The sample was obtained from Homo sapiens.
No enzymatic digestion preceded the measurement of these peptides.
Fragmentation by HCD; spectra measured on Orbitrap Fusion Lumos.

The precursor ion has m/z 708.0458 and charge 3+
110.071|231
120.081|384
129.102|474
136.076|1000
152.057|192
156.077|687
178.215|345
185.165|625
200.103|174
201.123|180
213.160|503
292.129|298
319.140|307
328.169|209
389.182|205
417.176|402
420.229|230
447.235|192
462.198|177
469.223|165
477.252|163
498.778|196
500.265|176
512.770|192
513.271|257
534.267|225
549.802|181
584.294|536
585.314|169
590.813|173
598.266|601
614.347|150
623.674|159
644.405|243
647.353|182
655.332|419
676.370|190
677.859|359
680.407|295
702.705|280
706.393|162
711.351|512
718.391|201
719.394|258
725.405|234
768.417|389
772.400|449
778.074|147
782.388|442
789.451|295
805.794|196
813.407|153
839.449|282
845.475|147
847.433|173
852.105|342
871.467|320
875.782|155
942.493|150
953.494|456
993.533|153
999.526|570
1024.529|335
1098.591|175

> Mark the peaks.
156.077 y1, 319.140 y2, 447.235 y3, 584.294 y4, 655.332 y5, 328.169 y5^2, 768.417 y6, 839.449 y7, 420.229 y7^2, 953.494 y8, 477.252 y8^2, 1024.529 y9, 512.770 y9^2, 590.813 y11^2, 725.405 y14^2, 789.451 y15^2, 623.674 y17^3, 647.353 y18^3, 417.176 b4, 772.400 b7, 871.467 b8, 942.493 b9, 999.526 b10, 500.265 b10^2, 1098.591 b11, 549.802 b11^2, 585.314 b12^2, 677.859 b14^2, 389.182 a4, 292.129 internal-YQ, 110.071 immonium H, 136.076 immonium Y

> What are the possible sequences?
* [Gln->pyro-Glu]-QAAYQKVVAGVANALAHKYH	almost certain